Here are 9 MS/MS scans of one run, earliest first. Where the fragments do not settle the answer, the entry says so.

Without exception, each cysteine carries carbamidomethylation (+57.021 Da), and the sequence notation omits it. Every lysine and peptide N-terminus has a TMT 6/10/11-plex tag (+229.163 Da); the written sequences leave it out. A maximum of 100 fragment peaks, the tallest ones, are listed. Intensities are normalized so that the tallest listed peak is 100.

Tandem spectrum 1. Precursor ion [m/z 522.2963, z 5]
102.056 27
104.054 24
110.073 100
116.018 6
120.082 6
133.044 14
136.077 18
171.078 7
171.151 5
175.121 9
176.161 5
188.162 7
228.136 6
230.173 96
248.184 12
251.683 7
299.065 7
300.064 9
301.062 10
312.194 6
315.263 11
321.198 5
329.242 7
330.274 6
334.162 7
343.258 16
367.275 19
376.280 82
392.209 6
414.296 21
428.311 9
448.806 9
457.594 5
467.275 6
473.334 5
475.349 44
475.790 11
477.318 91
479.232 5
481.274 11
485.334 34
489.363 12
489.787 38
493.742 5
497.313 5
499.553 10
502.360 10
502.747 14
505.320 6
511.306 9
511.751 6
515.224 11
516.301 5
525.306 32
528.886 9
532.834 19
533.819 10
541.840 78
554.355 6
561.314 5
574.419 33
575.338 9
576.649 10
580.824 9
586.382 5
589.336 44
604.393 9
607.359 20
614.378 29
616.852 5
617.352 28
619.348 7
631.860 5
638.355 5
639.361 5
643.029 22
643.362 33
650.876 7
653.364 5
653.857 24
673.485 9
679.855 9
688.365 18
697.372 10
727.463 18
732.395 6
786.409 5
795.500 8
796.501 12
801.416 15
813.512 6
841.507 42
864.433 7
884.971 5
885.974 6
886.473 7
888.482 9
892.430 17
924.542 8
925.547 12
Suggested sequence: LAAELNHAQESMEGYKK as its M+1 isotope (0.99)
Monoisotopic mass: 2605.4143 Da; Measured neutral mass: 2606.445 Da (M+1 peak); Stretches of unproven order: none
Fragment ions:
- 110.07: immonium H
- 230.17: tag ion
- 477.32: y4²⁺
- 376.28: y1
- 541.84: y5²⁺
- 589.34: b9²⁺
- 841.51: b6
- 489.79: b7²⁺
- 485.33: b3
- 525.31: b8²⁺
- 614.38: b4
- 102.06: immonium E
- 653.86: b10²⁺
- 104.05: immonium M
- 414.30: b2
- 607.36: y6²⁺
- 532.83: y5-H2O²⁺
- 367.28: y2²⁺
- 136.08: immonium Y
- 688.37: b11-H2O²⁺
- 727.46: b5
- 343.26: b1
- 315.26: a1
- 481.27: b7-NH3²⁺
- 697.37: b11²⁺
- 448.81: y3²⁺
- 580.82: b9-NH3²⁺
- 650.88: y7²⁺
- 813.51: a6
- 228.14: internal-LN
- 516.30: b8-H2O²⁺
- 586.38: a4

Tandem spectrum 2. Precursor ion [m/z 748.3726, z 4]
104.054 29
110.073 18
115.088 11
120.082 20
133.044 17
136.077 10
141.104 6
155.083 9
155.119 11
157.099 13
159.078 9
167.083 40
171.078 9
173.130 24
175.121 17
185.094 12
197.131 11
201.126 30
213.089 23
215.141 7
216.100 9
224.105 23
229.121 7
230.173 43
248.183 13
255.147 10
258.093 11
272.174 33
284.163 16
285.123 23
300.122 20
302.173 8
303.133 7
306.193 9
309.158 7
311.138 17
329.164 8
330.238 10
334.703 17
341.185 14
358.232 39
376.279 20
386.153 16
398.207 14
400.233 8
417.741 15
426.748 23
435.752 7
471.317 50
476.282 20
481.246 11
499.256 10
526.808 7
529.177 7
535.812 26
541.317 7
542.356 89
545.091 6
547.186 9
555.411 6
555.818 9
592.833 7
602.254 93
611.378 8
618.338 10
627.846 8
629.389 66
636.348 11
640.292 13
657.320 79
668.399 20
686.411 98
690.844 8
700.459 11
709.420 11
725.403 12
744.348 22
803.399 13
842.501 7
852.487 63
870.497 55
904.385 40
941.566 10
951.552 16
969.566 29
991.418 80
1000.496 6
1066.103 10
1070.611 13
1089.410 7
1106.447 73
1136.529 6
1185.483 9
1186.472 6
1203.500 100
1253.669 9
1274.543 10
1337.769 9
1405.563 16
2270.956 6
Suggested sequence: QIASGPSVTGGSITVMAPDSCSPCQPR as its M+1 isotope (0.99)
Monoisotopic mass: 2988.4306 Da; Measured neutral mass: 2989.461 Da (M+1 peak); Stretches of unproven order: P6-S7, G10-M16, P23-C24
Fragment ions:
- 1203.50: y10
- 686.41: b5
- 602.25: y10²⁺
- 542.36: b3
- 991.42: y8
- 657.32: y5
- 1106.45: y9
- 629.39: b4
- 852.49: b7-H2O
- 870.50: b7
- 471.32: b2
- 230.17: tag ion
- 904.39: y7
- 167.08: internal-PS-H2O
- 358.23: b1
- 272.17: y2
- 201.13: internal-VT
- 969.57: b8
- 104.05: immonium M
- 173.13: internal-VT-CO
- 213.09: internal-PD
- 744.35: y6
- 668.40: b5-H2O
- 300.12: internal-PDS
- 133.04: immonium C(cam)
- 175.12: y1
- 284.16: internal-PSV
- 951.55: b8-H2O
- 386.15: internal-PCQ
- 341.19: internal-GPSV
- 1070.61: b9
- 640.29: y5-NH3
- 157.10: internal-PS-CO
- 185.09: internal-PS
- 197.13: internal-IT-H2O
- 258.09: internal-PC
- 1274.54: y11
- 499.26: internal-PSVTGG
- 255.15: y2-NH3
- 941.57: a8
- 330.24: a1
- 155.08: internal-GP
- 1185.48: y10-H2O
- 216.10: internal-ASG
- 159.08: internal-AS
- 547.19: internal-PDSCS
- 400.23: y3
- 329.16: y5²⁺
- 611.38: b4-H2O
- 302.17: internal-SIT
- 215.14: internal-IT
- 1089.41: y9-NH3
- 303.13: internal-TGGS
- 842.50: a7
- 1186.47: y10-NH3

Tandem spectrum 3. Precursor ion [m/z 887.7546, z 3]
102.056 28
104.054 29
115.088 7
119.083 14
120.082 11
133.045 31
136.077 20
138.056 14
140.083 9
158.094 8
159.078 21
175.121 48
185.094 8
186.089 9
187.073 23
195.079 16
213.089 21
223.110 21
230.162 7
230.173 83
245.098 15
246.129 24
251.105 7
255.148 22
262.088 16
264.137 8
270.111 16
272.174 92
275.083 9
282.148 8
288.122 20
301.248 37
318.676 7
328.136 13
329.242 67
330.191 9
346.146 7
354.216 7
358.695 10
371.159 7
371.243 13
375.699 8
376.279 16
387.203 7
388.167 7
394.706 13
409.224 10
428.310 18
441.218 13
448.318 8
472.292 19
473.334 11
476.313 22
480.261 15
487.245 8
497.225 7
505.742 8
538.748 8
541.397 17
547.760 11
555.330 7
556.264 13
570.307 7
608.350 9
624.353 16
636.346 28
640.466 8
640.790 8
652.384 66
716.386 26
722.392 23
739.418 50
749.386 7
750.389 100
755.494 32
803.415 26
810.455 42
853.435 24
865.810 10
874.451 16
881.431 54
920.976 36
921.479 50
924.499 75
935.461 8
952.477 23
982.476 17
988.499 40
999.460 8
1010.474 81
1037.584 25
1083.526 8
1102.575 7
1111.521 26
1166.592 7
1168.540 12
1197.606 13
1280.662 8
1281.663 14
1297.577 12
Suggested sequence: VFCNMETGETCINASPM[+15.9949]TVPR as its M+2 isotope (0.60); VFCNMETGETCINASP[+15.9949]MTVPR as its M+2 isotope (0.40)
The site of the modification is ambiguous.
Measured neutral mass: 2660.242 Da (M+2 peak)
Fragment ions under the best match:
- 750.39: b4
- 272.17: y2
- 230.17: tag ion
- 1010.47: b6
- 924.50: y9-CH4SO
- 329.24: b1
- 652.38: y6-CH4SO
- 881.43: b5
- 739.42: y7-CH4SO
- 175.12: y1
- 810.46: y8-CH4SO
- 988.50: y9
- 301.25: a1
- 133.05: immonium C(cam)
- 104.05: immonium M
- 102.06: immonium E
- 636.35: b3
- 1111.52: b7
- 803.42: y7
- 716.39: y6
- 1037.58: y10-CH4SO
- 853.44: a5
- 722.39: a4
- 255.15: y2-NH3
- 476.31: b2
- 288.12: internal-ETG
- 472.29: y4
- 982.48: a6
- 270.11: internal-ETG-H2O
- 874.45: y8
- 328.14: internal-PM[+15.9949]T-H2O
- 371.24: y3
- 1297.58: b9
- 1168.54: b8
- 120.08: immonium F
- 358.70: y6²⁺
- 608.35: a3
- 158.09: y1-NH3
- 448.32: a2
- 1083.53: a7
- 346.15: internal-PM[+15.9949]T
- 354.22: y3-NH3
- 555.33: y5-CH4SO
- 388.17: internal-CIN

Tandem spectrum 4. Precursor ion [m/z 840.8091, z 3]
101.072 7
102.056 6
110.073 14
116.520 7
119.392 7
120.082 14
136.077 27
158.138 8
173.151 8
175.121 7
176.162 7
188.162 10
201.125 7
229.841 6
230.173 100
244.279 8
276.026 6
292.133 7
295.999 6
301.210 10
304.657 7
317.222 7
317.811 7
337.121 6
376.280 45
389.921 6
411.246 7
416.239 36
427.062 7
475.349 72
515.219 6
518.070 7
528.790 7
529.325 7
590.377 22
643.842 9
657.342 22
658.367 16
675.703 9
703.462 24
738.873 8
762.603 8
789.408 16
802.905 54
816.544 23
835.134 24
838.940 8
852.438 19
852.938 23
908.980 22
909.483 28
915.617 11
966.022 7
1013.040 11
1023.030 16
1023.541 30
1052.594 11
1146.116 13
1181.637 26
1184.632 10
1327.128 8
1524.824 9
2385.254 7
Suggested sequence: ADLERQNQEYQVLLDVK as its M+1 isotope (0.99)
Monoisotopic mass: 2518.3797 Da; Measured neutral mass: 2519.405 Da (M+1 peak); Stretches of unproven order: R5-N7
Fragment ions:
- 230.17: tag ion
- 475.35: y2
- 802.91: b11²⁺
- 376.28: y1
- 416.24: b2
- 1023.54: b15²⁺ iso1
- 909.48: b13²⁺ iso1
- 136.08: immonium Y
- 703.46: y4
- 852.94: b12²⁺ iso1
- 816.54: y5
- 590.38: y3
- 657.34: b9²⁺
- 908.98: b13²⁺
- 852.44: b12²⁺
- 1023.03: b15²⁺
- 658.37: b4
- 915.62: y6
- 1052.59: y15²⁺
- 301.21: b1
- 1184.63: b8
- 738.87: b10²⁺
- 292.13: internal-YQ
- 101.07: immonium Q
- 529.33: b3
- 528.79: b7²⁺
- 102.06: immonium E

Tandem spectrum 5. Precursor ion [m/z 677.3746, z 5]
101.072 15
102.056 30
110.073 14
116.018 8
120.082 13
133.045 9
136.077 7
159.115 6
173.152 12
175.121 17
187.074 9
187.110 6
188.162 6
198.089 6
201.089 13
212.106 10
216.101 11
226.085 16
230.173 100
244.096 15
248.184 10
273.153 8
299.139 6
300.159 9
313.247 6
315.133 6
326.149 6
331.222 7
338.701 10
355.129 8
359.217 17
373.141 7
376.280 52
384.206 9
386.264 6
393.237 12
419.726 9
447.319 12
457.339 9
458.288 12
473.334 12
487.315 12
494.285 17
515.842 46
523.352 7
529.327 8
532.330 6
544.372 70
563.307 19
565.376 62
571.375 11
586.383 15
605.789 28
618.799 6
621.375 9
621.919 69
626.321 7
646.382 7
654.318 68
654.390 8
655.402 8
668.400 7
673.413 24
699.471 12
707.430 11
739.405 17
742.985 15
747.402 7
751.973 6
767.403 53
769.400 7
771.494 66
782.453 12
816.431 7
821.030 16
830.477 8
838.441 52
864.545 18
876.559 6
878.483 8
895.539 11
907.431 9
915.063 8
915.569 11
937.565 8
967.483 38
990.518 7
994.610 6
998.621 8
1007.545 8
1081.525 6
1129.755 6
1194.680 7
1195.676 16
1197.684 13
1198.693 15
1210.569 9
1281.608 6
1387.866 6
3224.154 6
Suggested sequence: YTCLAENEAGSQTSVGELIVKEPAK as its M+1 isotope (0.85); YTCLAENEAGSQ[+0.9840]TSVGELIVKEPAK (0.15)
Either deamidation, or the instrument picked a heavier isotope.
Monoisotopic mass: 3380.8106 Da; Measured neutral mass: 3381.837 Da (M+1 peak); Stretches of unproven order: G10-Q12, E17-L18
Fragment ions under the best match:
- 230.17: tag ion
- 544.37: y3
- 621.92: y7²⁺
- 654.32: b3
- 771.49: y10²⁺
- 565.38: y6²⁺
- 767.40: b4
- 376.28: y1
- 838.44: b5
- 515.84: y5²⁺
- 967.48: b6
- 102.06: immonium E
- 673.41: y4
- 864.55: y12²⁺
- 494.29: b2
- 739.41: a4
- 226.09: internal-EN-H2O
- 821.03: y11²⁺
- 101.07: immonium Q
- 244.10: internal-EN
- 742.99: y9²⁺
- 586.38: internal-VKE
- 201.09: internal-AE
- 487.32: internal-KE
- 447.32: y2
- 699.47: internal-IVKE
- 393.24: b1
- 216.10: internal-SQ
- 915.57: y13²⁺ iso1
- 133.05: immonium C(cam)
- 457.34: internal-VK
- 187.07: internal-GE
- 300.16: internal-GEL
- 1210.57: b8
- 655.40: y4-H2O
- 355.13: internal-ENE-H2O
- 915.06: y13²⁺
- 373.14: internal-ENE
- 626.32: a3
- 136.08: immonium Y
- 1081.53: b7
- 1281.61: b9
- 1129.76: y6
- 315.13: internal-AEN
- 159.12: internal-SV-CO
- 187.11: internal-SV
- 198.09: internal-SQ-H2O

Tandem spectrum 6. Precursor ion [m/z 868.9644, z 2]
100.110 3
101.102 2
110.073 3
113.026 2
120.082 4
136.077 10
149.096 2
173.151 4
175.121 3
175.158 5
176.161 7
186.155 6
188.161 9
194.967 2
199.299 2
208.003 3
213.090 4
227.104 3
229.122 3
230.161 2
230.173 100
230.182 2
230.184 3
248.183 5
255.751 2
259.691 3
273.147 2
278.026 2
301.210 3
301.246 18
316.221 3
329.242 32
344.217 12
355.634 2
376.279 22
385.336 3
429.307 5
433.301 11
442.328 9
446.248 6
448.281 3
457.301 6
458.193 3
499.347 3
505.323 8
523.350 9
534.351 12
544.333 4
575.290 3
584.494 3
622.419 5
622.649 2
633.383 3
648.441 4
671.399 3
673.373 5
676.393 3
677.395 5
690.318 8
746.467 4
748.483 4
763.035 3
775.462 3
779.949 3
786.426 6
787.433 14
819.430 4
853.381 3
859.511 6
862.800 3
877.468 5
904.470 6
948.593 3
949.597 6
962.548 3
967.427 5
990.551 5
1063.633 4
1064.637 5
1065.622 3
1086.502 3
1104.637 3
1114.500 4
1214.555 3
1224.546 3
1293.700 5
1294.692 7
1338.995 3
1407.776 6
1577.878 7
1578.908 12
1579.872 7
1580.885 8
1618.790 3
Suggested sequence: TDEDYNFVFK as its M+1 isotope (0.90)
Monoisotopic mass: 1734.8870 Da; Measured neutral mass: 1735.914 Da (M+1 peak); Stretches of unproven order: T1-D2
Fragment ions:
- 230.17: tag ion
- 376.28: y1
- 136.08: immonium Y
- 523.35: y2
- 690.32: b4
- 446.25: b2
- 622.42: y3
- 967.43: b6
- 120.08: immonium F
- 1114.50: b7
- 853.38: b5
- 575.29: b3
- 1086.50: a7

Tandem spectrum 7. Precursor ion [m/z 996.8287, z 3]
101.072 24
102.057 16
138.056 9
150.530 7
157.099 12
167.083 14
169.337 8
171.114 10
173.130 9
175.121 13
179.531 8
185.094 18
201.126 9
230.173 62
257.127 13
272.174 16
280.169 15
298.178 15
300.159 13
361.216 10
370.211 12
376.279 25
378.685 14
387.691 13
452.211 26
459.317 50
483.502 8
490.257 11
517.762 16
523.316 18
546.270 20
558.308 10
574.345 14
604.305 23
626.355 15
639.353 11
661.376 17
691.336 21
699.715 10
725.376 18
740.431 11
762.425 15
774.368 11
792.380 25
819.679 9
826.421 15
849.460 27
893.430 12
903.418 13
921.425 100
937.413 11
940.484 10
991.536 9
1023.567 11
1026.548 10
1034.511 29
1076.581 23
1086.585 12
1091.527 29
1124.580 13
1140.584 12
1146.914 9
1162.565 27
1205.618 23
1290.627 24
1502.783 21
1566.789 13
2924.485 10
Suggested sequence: MEGGSTEIGAQMPSLEGGLSTSDM[+15.9949]K as its M+1 isotope (0.99)
Monoisotopic mass: 2986.4339 Da; Measured neutral mass: 2987.464 Da (M+1 peak); Stretches of unproven order: P13-E16, L19-S20, S22-D23
Fragment ions:
- 921.43: b7
- 230.17: tag ion
- 459.32: y2-CH4SO
- 1034.51: b8
- 1091.53: b9
- 1162.57: b10
- 849.46: y6-CH4SO
- 376.28: y1
- 792.38: b6
- 1290.63: b11
- 101.07: immonium Q
- 604.31: b4
- 1076.58: y9-CH4SO
- 691.34: b5
- 523.32: y2
- 725.38: y4
- 661.38: y4-CH4SO
- 102.06: immonium E
- 826.42: y5
- 762.43: y5-CH4SO
- 280.17: internal-PSL-H2O
- 298.18: internal-PSL
- 574.35: y3-CH4SO
- 903.42: b7-H2O
- 257.13: internal-GAQ
- 300.16: internal-EIG
- 1566.79: y13
- 370.21: internal-IGAQ
- 1140.58: y9
- 893.43: a7
- 490.26: b2
- 774.37: b6-H2O
- 361.22: b1
- 1026.55: y7

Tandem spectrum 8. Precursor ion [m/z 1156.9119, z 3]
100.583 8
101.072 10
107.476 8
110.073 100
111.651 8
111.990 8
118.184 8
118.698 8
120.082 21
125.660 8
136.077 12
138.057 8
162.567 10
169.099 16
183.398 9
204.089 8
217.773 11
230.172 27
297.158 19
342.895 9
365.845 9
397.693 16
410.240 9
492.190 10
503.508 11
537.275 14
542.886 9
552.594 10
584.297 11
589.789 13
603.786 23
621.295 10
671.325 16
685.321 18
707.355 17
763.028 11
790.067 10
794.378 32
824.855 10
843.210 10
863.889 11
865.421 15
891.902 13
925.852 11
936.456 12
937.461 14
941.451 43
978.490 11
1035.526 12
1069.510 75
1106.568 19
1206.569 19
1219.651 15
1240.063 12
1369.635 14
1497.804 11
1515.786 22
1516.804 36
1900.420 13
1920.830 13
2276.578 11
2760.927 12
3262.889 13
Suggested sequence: FCQEFQHYPAMGGVAPQALAVAASGPGSSFR as its M+1 isotope (0.98)
Monoisotopic mass: 3466.6754 Da; Measured neutral mass: 3467.714 Da (M+1 peak); Stretches of unproven order: F1-C2, Q3-E4, P9-G13, V14-A15, P16-A18, G25-R31
Fragment ions:
- 110.07: immonium H
- 1069.51: b6
- 941.45: b5
- 794.38: b4
- 230.17: tag ion
- 603.79: b7²⁺
- 1515.79: y16
- 120.08: immonium F
- 1206.57: b7
- 1106.57: y12
- 297.16: internal-APQ
- 685.32: b8²⁺
- 707.36: y7
- 397.69: y8²⁺
- 169.10: internal-PA
- 1219.65: y13
- 865.42: y9
- 937.46: y10 iso1
- 1369.64: b8
- 537.28: b2
- 891.90: b13²⁺
- 136.08: immonium Y
- 1035.53: y11
- 936.46: y10
- 1497.80: y16-H2O
- 101.07: immonium Q
- 410.24: internal-PQAL

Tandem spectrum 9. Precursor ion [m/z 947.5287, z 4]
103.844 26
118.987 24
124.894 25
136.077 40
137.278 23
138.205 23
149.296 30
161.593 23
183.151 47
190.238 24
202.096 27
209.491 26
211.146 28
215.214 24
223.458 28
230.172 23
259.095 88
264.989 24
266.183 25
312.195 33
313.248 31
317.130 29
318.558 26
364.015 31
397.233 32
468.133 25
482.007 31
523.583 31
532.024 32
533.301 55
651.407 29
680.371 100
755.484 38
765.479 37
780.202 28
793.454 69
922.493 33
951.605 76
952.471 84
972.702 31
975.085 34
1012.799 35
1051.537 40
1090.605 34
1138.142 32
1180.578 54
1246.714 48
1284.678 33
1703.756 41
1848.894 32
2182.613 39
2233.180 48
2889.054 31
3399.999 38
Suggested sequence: TMAFLEEELPITACGVYTYGKPVPGLVTLR as its M+3 isotope (0.90)
Monoisotopic mass: 3783.0397 Da; Measured neutral mass: 3786.086 Da (M+3 peak); Stretches of unproven order: T1-A3, L9-T12, A13-C14, G15-K21, P22-V23, P24-R30
Fragment ions:
- 680.37: b4
- 951.61: y9
- 793.45: b5
- 533.30: b3
- 1180.58: b8
- 136.08: immonium Y
- 1051.54: b7
- 755.48: y7
- 975.09: y16²⁺
- 1090.61: y18²⁺
- 312.20: internal-PIT
- 922.49: b6
- 317.13: internal-CGV
- 230.17: tag ion

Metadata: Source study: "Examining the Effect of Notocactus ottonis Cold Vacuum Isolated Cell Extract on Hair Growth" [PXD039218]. Experimental condition: organism: Mus musculus; material: skin; treatment: vehicle (propylene glycol, ethanol, water); time: 1 week; fraction: 4. Digestion was done with trypsin. Instrument and fragmentation method: Q Exactive, HCD.